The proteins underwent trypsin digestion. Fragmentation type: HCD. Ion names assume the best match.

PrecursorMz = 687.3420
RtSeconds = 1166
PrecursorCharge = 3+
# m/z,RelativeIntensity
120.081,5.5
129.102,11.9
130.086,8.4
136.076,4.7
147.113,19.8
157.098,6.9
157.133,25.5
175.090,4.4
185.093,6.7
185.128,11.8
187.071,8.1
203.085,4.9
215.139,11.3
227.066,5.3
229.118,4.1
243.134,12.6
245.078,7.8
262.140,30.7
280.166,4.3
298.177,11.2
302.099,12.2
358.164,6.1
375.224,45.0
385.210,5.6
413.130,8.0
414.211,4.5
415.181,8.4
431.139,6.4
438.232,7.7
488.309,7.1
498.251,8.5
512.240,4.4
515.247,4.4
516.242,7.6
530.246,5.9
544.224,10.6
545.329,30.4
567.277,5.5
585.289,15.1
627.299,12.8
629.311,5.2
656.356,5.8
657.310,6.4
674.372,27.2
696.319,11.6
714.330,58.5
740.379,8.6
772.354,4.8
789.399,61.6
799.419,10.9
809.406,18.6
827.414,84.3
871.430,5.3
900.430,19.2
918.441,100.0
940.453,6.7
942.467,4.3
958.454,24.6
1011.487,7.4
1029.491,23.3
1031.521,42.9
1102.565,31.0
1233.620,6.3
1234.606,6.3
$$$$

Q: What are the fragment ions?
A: 147.11 = y1, 262.14 = y2, 375.22 = y3, 488.31 = y4, 545.33 = y5, 674.37 = y6, 789.40 = y7, 918.44 = y8, 1031.52 = y9, 1102.57 = y10, 185.09 = b2, 298.18 = b3, 385.21 = b4, 585.29 = b6, 714.33 = b7, 827.41 = b8, 958.45 = b9, 1029.49 = b10, 129.10 = y1-H2O, 130.09 = y1-NH3, 656.36 = y6-H2O, 900.43 = y8-H2O, 280.17 = b3-H2O, 438.23 = b5-H2O, 567.28 = b6-H2O, 696.32 = b7-H2O, 809.41 = b8-H2O, 940.45 = b9-H2O, 1011.49 = b10-H2O, 157.10 = a2, 799.42 = a8, 157.13 = internal-AI-CO, 175.09 = internal-MA-CO, 185.13 = internal-AI, 187.07 = internal-EG, 203.09 = internal-MA, 215.14 = internal-EL-CO, 227.07 = internal-ED-H2O, 229.12 = internal-LD, 243.13 = internal-EL, 245.08 = internal-ED, 302.10 = internal-DEG, 358.16 = internal-IED, 415.18 = internal-DEGI, 431.14 = internal-EDEG, 627.30 = internal-PLSAEE

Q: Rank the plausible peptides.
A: SPLSAEELMAIEDEGILDK (prob. 0.99)